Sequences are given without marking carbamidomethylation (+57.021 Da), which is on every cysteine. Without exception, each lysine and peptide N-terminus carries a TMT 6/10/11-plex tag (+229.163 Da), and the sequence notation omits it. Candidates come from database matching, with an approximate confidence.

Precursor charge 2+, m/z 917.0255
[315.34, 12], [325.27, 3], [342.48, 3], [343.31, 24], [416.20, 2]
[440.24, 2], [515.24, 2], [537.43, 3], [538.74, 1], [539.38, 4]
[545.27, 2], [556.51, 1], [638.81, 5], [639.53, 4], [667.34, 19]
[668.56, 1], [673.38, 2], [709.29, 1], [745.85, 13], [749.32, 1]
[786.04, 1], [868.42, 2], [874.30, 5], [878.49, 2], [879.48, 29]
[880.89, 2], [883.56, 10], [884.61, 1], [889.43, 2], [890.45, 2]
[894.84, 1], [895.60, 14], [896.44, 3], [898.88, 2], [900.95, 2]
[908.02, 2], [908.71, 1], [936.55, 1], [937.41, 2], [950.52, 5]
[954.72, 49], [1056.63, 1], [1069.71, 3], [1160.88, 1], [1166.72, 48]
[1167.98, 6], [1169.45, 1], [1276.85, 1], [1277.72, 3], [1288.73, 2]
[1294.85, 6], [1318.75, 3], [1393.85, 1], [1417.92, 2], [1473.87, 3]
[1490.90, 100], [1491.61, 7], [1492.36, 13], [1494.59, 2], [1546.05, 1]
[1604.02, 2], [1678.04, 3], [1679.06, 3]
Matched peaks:
673.38 y5
883.56 y7 +PI
954.72 y8 +A
1069.71 y9 +D
1166.72 y10 +P
1294.85 y11 +Q
1490.90 y13 +PV
745.85 y13²⁺
343.31 b1 +I
539.38 b3 +PV
667.34 b4 +Q
879.48 b6 +PD
950.52 b7 +A
1288.73 b10 +PIQ
1277.72 y11-NH3
1473.87 y13-NH3
315.34 a1
639.53 a4
908.02 precursor-H2O²⁺
884.61 y7 iso1
Candidate peptides:
- IPVQPDAPIQEQLR (confident)
Elemental formula: C79[13C]4H138N21[15N]O24
Monoisotopic mass: 1832.0359 Da
Precursor error: +0.3 ppm
Matched intensity: 75%
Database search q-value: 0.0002
Protein: Beta-alanine synthase (PAPYR_7641, A0ABQ8UCJ0)
Residues: 84-97
Protein's organism: Paratrimastix pyriformis
Residues whose order the peaks leave open: P2-V3, P8-I9, E11-R14

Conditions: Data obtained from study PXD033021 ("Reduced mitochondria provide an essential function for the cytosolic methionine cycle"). Sample: Paratrimastix pyriformis. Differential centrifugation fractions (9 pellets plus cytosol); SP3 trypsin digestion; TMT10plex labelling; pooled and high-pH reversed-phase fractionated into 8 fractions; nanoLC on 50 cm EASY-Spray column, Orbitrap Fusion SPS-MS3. Recorded for this sample: material: cells; tmt channels: differential centrifugation subcellular fractions (LOPIT). The digest was prepared with trypsin. For these measurements the instrument was Orbitrap Fusion and fragmentation was done by CID. Low-resolution MS/MS; allow 0.5 m/z on fragment masses.